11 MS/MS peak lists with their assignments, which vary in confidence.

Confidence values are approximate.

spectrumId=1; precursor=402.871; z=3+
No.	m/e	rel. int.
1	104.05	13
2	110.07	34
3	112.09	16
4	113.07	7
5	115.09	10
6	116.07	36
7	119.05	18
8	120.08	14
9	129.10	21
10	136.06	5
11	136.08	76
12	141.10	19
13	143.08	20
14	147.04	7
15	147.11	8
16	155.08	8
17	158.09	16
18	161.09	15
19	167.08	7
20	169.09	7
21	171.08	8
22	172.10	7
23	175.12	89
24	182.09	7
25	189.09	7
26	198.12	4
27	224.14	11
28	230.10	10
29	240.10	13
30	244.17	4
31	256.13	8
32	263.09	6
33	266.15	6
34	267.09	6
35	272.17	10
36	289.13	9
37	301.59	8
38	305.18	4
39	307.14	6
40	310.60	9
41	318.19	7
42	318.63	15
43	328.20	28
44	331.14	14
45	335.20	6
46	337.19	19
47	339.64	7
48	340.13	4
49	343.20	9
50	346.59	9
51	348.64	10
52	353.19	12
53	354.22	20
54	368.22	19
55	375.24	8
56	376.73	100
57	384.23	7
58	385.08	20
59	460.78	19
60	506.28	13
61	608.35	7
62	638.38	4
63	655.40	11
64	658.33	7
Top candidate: STS[Phospho]VPPNLRR [0.90]
Peak annotations:
* 175.12 = y1
* 655.40 = y5
* 328.20 = y5(2+)
* 376.73 = y6(2+)
* 189.09 = b2
* 158.09 = y1-NH3
* 638.38 = y5-NH3
* 368.22 = y6-NH3(2+)
* 460.78 = y8-H3PO4(2+)
* 171.08 = b2-H2O
* 161.09 = a2
* 112.09 = imm(R-NH3)

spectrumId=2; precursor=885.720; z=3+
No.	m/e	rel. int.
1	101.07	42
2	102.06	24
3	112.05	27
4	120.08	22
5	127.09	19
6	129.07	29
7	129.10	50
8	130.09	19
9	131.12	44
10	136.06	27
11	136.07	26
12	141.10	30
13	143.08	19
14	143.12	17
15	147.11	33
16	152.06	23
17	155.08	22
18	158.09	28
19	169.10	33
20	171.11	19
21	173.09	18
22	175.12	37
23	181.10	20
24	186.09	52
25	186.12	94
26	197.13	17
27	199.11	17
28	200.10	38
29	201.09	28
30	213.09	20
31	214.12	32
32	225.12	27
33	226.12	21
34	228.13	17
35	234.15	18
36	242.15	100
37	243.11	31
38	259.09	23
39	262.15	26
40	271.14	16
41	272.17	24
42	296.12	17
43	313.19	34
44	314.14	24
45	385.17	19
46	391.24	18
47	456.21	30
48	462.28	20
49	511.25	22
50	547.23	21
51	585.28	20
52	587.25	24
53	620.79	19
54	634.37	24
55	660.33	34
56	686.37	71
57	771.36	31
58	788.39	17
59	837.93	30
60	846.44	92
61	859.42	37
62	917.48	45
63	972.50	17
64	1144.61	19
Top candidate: NAGDM[Oxidation]S[Phospho]PTEQAAGGQGGLAPDTAAMLK [0.85]
Peak annotations:
* 147.11 = y1
* 391.24 = y3
* 462.28 = y4
* 634.37 = y6
* 846.44 = y8
* 917.48 = y9
* 1144.61 = y12
* 186.09 = b2
* 243.11 = b3
* 129.10 = y1-H2O
* 130.09 = y1-NH3
* 158.09 = a2
* 200.10 = AAG internal
* 228.13 = GGL internal
* 242.15 = GLA internal
* 271.14 = QAA internal
* 296.12 = PDT-H2O internal
* 314.14 = PDT internal
* 385.17 = APDT internal
* 456.21 = PTEQ internal
* 587.25 = PDTAAM internal
* 101.07 = imm(Q)
* 102.06 = imm(E)

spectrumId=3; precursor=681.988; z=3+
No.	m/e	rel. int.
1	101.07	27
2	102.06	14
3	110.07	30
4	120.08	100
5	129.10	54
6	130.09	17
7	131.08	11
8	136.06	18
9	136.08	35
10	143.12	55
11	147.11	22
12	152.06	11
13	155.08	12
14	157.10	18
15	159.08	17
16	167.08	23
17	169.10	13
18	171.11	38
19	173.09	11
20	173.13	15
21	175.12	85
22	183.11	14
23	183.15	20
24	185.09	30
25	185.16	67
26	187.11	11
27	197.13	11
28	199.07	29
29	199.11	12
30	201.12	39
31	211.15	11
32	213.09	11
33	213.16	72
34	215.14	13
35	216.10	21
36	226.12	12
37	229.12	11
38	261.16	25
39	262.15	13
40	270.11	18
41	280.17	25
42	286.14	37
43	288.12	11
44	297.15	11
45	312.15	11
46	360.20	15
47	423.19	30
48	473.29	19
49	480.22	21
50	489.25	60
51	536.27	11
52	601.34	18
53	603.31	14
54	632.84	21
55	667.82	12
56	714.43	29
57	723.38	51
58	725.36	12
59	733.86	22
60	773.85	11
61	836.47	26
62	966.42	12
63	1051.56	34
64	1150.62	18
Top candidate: ISS[Phospho]PLSSSPIRPFDSMSR [0.75]; or IS[Phospho]SPLSSSPIRPFDSMSR [0.05]
The peaks do not settle the modification site.
Peak annotations (first sequence):
* 175.12 = y1
* 262.15 = y2
* 480.22 = y4
* 733.86 = y13(2+)
* 201.12 = b2
* 603.31 = b11(2+)
* 725.36 = b13(2+)
* 183.11 = b2-H2O
* 173.13 = a2
* 120.08 = imm(F)

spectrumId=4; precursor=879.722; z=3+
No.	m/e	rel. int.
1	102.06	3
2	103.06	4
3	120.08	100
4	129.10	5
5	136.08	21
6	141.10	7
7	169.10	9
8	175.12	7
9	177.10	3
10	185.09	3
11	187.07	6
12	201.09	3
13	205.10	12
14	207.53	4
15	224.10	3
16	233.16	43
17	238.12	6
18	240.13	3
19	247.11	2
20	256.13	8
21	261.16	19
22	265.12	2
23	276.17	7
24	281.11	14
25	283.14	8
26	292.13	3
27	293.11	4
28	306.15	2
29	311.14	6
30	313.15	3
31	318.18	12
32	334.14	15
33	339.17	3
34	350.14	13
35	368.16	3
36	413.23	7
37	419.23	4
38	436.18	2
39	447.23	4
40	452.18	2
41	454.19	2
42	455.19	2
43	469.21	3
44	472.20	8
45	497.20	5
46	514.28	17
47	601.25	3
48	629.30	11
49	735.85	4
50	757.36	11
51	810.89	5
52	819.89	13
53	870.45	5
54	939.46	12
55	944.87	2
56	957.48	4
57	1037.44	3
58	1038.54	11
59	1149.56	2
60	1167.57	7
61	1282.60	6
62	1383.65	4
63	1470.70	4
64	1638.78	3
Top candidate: IFGEYFGSPASTDEVS[Phospho]LQDTHTR [0.99]
Peak annotations:
* 175.12 = y1
* 276.17 = y2
* 413.23 = y3
* 514.28 = y4
* 629.30 = y5
* 870.45 = y7
* 1037.44 = y8
* 261.16 = b2
* 318.18 = b3
* 447.23 = b4
* 757.36 = b6
* 306.15 = y5-H2O(2+)
* 939.46 = y8-H3PO4
* 1038.54 = y9-H3PO4
* 1167.57 = y10-H3PO4
* 1282.60 = y11-H3PO4
* 1383.65 = y12-H3PO4
* 1470.70 = y13-H3PO4
* 735.85 = y13-H3PO4(2+)
* 1638.78 = y15-H3PO4
* 819.89 = y15-H3PO4(2+)
* 233.16 = a2
* 419.23 = a4
* 141.10 = PA-CO internal
* 169.10 = PA internal
* 177.10 = FG-CO internal
* 185.09 = SP internal
* 187.07 = GE internal
* 205.10 = FG internal
* 238.12 = SPA-H2O internal
* 256.13 = SPA internal
* 265.12 = EY-CO internal
* 283.14 = YF-CO internal
* 292.13 = FGS internal
* 293.11 = EY internal
* 311.14 = YF internal
* 313.15 = GSPA internal
* 334.14 = FGE internal
* 350.14 = GEY internal
* 368.16 = YFG internal
* 455.19 = YFGS internal
* 472.20 = PASTD internal
* 601.25 = PASTDE internal
* 102.06 = imm(E)
* 120.08 = imm(F)
* 136.08 = imm(Y)

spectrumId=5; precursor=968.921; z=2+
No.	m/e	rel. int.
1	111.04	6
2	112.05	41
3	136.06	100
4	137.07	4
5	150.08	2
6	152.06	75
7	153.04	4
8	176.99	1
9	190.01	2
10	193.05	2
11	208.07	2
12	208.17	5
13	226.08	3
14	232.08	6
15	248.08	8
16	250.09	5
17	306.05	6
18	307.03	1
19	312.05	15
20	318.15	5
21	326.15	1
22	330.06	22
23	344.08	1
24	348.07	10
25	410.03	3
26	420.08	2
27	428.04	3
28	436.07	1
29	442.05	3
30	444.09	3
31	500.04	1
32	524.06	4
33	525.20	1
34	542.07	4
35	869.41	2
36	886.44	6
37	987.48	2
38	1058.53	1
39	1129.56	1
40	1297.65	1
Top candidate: SENAGT[Phospho]PAAATPAGSQNANK [0.80]; or S[Phospho]ENAGTPAAATPAGSQNANK [0.10]
The peaks do not settle the modification site.
Peak annotations (first sequence):
* 886.44 = y9
* 987.48 = y10
* 1058.53 = y11
* 1129.56 = y12
* 1297.65 = y14
* 869.41 = y9-NH3

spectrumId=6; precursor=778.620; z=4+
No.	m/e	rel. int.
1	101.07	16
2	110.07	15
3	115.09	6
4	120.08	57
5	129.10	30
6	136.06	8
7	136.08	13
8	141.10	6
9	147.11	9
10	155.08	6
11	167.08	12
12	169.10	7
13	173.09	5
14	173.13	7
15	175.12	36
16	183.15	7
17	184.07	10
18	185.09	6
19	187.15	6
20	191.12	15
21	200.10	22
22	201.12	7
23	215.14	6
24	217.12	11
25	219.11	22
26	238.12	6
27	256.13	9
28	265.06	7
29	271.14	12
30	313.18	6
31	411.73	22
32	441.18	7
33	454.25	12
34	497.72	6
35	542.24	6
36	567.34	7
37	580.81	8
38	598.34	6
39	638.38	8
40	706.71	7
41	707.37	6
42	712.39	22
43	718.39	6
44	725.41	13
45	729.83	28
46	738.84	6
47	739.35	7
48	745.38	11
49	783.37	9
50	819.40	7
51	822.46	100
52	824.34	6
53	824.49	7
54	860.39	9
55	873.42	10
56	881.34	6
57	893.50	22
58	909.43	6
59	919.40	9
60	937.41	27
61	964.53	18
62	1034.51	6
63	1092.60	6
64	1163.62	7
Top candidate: KTMM[Oxidation]DGGSLPS[Phospho]PTYTATIAQAAPSAIAAHR [0.50]; or KTMM[Oxidation]DGGSLPSPTY[Phospho]TATIAQAAPSAIAAHR [0.10]; or KTMM[Oxidation]DGGSLPSPT[Phospho]YTATIAQAAPSAIAAHR [0.05]; or KTMM[Oxidation]DGGSLPSPTYT[Phospho]ATIAQAAPSAIAAHR [0.05]
The peaks do not settle the modification site.
Peak annotations (first sequence):
* 175.12 = y1
* 454.25 = y4
* 567.34 = y5
* 638.38 = y6
* 725.41 = y7
* 822.46 = y8
* 411.73 = y8(2+)
* 893.50 = y9
* 964.53 = y10
* 1092.60 = y11
* 1163.62 = y12
* 824.34 = b8
* 937.41 = b9
* 219.11 = y4-NH3(2+)
* 873.42 = b9-CH4SO
* 919.40 = b9-H2O
* 783.37 = b15-H3PO4(2+)
* 141.10 = AP-CO internal
* 155.08 = TA-H2O internal
* 167.08 = PS-H2O internal
* 169.10 = AP internal
* 173.09 = TA internal
* 173.13 = SL-CO internal
* 185.09 = PS internal
* 187.15 = TI-CO internal
* 200.10 = AQ internal
* 201.12 = SL internal
* 215.14 = TI internal
* 238.12 = APS-H2O internal
* 256.13 = APS internal
* 265.06 = PS[Phospho] internal
* 271.14 = AQA internal
* 101.07 = imm(Q)
* 110.07 = imm(H)
* 136.08 = imm(Y)

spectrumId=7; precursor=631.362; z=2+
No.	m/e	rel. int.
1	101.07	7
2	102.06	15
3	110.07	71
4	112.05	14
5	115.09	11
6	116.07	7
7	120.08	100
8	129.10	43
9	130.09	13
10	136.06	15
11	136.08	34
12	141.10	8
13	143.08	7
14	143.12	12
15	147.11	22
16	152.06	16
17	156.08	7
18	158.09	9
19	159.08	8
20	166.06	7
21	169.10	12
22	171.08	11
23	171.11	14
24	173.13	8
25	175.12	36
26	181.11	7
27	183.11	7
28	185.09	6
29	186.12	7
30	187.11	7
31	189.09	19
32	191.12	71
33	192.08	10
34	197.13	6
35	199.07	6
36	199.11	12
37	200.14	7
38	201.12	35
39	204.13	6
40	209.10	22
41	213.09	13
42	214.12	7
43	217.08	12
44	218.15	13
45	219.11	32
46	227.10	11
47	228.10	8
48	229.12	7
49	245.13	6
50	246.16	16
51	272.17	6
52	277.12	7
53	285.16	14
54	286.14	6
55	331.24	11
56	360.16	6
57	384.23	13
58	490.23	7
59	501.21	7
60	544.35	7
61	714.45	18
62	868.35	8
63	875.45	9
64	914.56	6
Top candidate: AFETVGINVLAK [0.99]
Peak annotations:
* 147.11 = y1
* 218.15 = y2
* 331.24 = y3
* 544.35 = y5
* 714.45 = y7
* 914.56 = y9
* 219.11 = b2
* 129.10 = y1-H2O
* 130.09 = y1-NH3
* 200.14 = y2-H2O
* 201.12 = y2-NH3
* 191.12 = a2
* 285.16 = GIN internal
* 384.23 = VGIN internal
* 102.06 = imm(E)
* 120.08 = imm(F)

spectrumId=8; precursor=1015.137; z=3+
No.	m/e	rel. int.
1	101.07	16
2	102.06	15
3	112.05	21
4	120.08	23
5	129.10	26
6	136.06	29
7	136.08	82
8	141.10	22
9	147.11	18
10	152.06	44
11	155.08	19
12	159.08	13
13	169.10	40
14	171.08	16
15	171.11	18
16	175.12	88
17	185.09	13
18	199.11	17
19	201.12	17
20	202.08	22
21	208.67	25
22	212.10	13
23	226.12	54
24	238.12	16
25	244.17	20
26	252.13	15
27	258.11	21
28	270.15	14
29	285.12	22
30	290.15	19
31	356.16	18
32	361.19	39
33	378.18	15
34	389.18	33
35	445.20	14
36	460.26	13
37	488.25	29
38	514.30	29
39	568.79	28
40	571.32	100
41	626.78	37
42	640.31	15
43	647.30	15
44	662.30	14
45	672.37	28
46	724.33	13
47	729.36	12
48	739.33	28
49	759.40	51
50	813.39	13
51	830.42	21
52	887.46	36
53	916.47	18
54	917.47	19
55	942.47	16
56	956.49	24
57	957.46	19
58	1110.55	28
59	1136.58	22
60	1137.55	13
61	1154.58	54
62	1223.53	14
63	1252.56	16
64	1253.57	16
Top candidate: NSTAANSIASQPAGYVSTAPTS[Phospho]GASTPALDR [0.85]; or NSTAANSIASQPAGYVSTAPT[Phospho]SGASTPALDR [0.05]
The peaks do not settle the modification site.
Peak annotations (first sequence):
* 175.12 = y1
* 290.15 = y2
* 571.32 = y5
* 672.37 = y6
* 759.40 = y7
* 887.46 = y9
* 1252.56 = y12
* 626.78 = y12(2+)
* 662.30 = y13(2+)
* 202.08 = b2
* 445.20 = b5
* 830.42 = b9
* 956.49 = y10-H3PO4
* 1154.58 = y12-H3PO4
* 285.12 = b3-H2O
* 356.16 = b4-H2O
* 813.39 = b9-NH3
* 1253.57 = b14-NH3
* 141.10 = PA-CO internal
* 159.08 = AS internal
* 169.10 = PA internal
* 171.11 = PT-CO internal
* 199.11 = PT internal
* 201.12 = SI internal
* 226.12 = QP internal
* 252.13 = TAP-H2O internal
* 270.15 = TAP internal
* 389.18 = PAGY internal
* 488.25 = PAGYV internal
* 101.07 = imm(Q)
* 136.08 = imm(Y)

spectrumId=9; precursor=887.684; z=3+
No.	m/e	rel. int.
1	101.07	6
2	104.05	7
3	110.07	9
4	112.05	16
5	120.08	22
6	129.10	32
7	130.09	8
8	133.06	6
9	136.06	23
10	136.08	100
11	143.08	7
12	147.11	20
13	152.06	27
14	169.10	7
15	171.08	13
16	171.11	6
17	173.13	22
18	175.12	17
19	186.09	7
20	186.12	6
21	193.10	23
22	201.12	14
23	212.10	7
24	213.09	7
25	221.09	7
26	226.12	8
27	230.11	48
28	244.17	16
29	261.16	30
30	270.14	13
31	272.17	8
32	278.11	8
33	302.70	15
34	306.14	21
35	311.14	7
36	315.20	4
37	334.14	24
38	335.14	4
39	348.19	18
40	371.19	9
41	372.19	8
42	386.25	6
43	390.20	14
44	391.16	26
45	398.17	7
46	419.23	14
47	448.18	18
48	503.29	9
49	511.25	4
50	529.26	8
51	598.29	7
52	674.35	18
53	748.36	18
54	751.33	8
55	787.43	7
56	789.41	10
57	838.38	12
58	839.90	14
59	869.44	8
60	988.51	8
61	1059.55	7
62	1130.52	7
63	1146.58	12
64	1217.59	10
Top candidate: [Acetyl]-AGYGGYGGGDGGGFMSGS[Phospho]QQGGSQAGGSK [0.70]; or [Acetyl]-AGYGGYGGGDGGGFMS[Phospho]GSQQGGSQAGGSK [0.15]
The peaks do not settle the modification site.
Peak annotations (first sequence):
* 147.11 = y1
* 348.19 = y4
* 419.23 = y5
* 748.36 = y9
* 171.08 = b2
* 334.14 = b3
* 391.16 = b4
* 448.18 = b5
* 129.10 = y1-H2O
* 130.09 = y1-NH3
* 529.26 = y6-H2O
* 1130.52 = y13-H3PO4
* 143.08 = a2
* 306.14 = a3
* 186.09 = AGG internal
* 278.11 = GYG internal
* 335.14 = GYGG internal
* 101.07 = imm(Q)
* 104.05 = imm(M)
* 120.08 = imm(F)
* 136.08 = imm(Y)

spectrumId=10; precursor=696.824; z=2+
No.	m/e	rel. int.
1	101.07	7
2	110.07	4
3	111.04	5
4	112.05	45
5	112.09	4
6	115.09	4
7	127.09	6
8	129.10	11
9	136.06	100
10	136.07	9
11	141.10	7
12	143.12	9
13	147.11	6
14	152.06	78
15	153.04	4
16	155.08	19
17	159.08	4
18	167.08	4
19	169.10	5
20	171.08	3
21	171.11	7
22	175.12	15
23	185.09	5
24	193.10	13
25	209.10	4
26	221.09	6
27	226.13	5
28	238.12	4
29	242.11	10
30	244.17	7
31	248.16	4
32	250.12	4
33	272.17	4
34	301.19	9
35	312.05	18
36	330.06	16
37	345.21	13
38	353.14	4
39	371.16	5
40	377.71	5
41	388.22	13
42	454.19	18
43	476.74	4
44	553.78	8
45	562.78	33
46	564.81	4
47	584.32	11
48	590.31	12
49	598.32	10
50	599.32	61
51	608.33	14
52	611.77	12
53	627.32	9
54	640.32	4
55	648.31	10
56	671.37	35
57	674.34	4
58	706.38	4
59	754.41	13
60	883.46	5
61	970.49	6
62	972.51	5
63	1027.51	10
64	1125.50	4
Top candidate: VAPGSET[Phospho]PSVSGPK [0.98]
Peak annotations:
* 147.11 = y1
* 244.17 = y2
* 301.19 = y3
* 388.22 = y4
* 671.37 = y7
* 611.77 = y12(2+)
* 171.11 = b2
* 129.10 = y1-H2O
* 754.41 = y8-H3PO4
* 377.71 = y8-H3PO4(2+)
* 883.46 = y9-H3PO4
* 970.49 = y10-H3PO4
* 1027.51 = y11-H3PO4
* 562.78 = y12-H3PO4(2+)
* 143.12 = a2
* 242.11 = PGS internal
* 371.16 = PGSE internal

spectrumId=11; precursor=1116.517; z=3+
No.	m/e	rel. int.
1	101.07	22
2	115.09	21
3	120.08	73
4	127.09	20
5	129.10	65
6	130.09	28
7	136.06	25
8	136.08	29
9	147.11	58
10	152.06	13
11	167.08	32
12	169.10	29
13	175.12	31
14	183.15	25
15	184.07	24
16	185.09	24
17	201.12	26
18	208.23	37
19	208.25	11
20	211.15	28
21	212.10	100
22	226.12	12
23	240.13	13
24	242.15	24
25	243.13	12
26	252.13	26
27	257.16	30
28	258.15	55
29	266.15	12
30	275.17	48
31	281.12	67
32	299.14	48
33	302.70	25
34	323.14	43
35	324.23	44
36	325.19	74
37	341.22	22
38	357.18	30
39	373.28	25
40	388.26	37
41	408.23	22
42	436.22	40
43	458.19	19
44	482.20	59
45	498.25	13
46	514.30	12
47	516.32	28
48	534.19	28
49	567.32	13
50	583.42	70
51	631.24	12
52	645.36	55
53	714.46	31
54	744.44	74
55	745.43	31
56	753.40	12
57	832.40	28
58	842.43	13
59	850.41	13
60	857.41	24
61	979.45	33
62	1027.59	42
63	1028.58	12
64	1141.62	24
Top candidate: SNPNS[Phospho]PATVEPNLLEADFDDGGPSVVEQIQK [0.60]; or S[Phospho]NPNSPATVEPNLLEADFDDGGPSVVEQIQK [0.20]; or SNPNSPAT[Phospho]VEPNLLEADFDDGGPSVVEQIQK [0.05]
The peaks do not settle the modification site.
Peak annotations (first sequence):
* 147.11 = y1
* 275.17 = y2
* 388.26 = y3
* 516.32 = y4
* 645.36 = y5
* 744.44 = y6
* 1027.59 = y9
* 514.30 = y9(2+)
* 1141.62 = y11
* 299.14 = b3
* 129.10 = y1-H2O
* 130.09 = y1-NH3
* 257.16 = y2-H2O
* 258.15 = y2-NH3
* 184.07 = b2-H2O
* 281.12 = b3-H2O
* 482.20 = b5-H3PO4
* 850.41 = b9-H3PO4
* 979.45 = b10-H3PO4
* 212.10 = GGP internal
* 325.19 = PNL internal
* 341.22 = NLL internal
* 357.18 = VEQ internal
* 567.32 = PNLLE internal
* 101.07 = imm(Q)
* 120.08 = imm(F)

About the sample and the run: Taxonomy: Neurospora crassa. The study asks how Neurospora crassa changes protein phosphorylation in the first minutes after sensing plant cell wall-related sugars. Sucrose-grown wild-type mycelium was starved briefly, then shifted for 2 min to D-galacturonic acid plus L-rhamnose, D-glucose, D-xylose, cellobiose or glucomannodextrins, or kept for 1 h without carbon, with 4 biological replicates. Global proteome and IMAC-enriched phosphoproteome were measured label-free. The protease here was trypsin. The data come from Q Exactive.